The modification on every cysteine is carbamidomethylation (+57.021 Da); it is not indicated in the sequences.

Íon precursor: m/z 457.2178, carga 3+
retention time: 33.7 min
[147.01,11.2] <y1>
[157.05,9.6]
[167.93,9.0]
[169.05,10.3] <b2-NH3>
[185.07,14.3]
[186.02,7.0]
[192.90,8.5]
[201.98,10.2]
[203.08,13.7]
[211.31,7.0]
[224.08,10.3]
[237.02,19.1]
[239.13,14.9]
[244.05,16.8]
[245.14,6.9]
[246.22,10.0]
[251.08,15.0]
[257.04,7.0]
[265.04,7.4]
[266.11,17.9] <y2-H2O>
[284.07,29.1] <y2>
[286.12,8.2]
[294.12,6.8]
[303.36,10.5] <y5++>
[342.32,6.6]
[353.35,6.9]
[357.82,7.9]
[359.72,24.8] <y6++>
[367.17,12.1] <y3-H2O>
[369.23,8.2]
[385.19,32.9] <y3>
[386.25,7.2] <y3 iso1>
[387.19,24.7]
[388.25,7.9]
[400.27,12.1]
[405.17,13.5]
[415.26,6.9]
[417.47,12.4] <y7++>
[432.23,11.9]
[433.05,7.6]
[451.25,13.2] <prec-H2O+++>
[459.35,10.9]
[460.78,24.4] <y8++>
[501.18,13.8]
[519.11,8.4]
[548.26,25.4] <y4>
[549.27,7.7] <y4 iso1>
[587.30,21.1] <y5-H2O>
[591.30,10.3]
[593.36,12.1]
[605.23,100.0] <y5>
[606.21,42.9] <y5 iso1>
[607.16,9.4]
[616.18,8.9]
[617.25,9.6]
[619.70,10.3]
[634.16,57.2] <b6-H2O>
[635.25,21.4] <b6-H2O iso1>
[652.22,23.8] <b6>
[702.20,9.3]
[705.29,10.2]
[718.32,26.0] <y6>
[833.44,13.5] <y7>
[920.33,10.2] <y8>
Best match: QGTYSDLGYTHK (secure)
Calculated monoisotopic mass: 1368.6310 Da
Precursor error: +0.4 ppm
Intensity explained: 56%
Bond coverage: 8 of 11
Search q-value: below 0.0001
Protein match: Beta propeller domain protein (HMPREF0389_01149, D6GSR2)
Order taken from the database: Q1-Y4

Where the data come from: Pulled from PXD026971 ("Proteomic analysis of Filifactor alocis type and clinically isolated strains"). In terms of species, the sample is from Filifactor alocis. Experimental condition: material: cells; medium: fastidious anaerobe agar; time: 3 days; extract: tryptic digest (PreOmics iST). The digestion used trypsin. Spectra were recorded on Orbitrap Fusion using HCD fragmentation. Expect fragment mass errors of up to 0.5 m/z.